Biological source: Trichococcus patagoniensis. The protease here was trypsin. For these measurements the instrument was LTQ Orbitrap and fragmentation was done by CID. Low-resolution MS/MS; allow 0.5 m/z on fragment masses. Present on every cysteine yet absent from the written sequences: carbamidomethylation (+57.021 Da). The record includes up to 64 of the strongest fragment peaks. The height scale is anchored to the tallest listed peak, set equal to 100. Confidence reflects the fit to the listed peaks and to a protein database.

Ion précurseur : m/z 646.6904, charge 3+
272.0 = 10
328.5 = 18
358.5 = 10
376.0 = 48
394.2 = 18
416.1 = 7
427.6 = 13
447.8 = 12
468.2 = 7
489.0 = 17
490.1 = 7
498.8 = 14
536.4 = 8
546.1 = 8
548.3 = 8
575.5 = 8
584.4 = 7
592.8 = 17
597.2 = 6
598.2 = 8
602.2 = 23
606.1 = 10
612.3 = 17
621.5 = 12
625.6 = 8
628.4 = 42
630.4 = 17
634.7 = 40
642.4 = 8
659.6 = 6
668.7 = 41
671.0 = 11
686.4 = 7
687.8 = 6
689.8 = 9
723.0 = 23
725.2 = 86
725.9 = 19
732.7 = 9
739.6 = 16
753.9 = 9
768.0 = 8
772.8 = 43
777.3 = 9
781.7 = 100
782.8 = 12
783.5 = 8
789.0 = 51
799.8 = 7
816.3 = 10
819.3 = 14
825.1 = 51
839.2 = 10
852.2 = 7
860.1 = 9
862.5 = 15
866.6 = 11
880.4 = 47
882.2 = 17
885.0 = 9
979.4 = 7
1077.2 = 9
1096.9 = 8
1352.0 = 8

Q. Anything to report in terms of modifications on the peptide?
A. Nope.

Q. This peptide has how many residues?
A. Its length is 16 residues.

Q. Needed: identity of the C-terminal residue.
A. Arginine, written R.

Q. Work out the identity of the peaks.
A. y3 +SNR 376.0; y4 +L 489.0; y5 +L 602.2; y9++ 536.4; y10++ +L 592.8; b9++ 548.3; b10++ +Q 612.3; b11++ +L 668.7; b12++ +L 725.2; b13++ +L 781.7; b14++ +S 825.1; b15++ +N 882.2; y12-H2O++ 689.8; b13-H2O++ 772.8; b14-H2O++ 816.3; y2-NH3 or b4++ 272.0; y4 isotope 490.1

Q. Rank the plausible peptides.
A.
1. QHIYDPLIDQLLLSNR: 0.99

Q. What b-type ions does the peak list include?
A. b9, b10, b11, b12, b13, b14 and b15.

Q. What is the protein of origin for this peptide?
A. Glutamate--tRNA ligase (gltX, A0A2T5IJI4), residues 89 to 104.

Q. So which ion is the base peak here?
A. The m/z 781.7 peak is b13++, meaning the first 13 residues (QHIYDPLIDQLLL), charge 2+.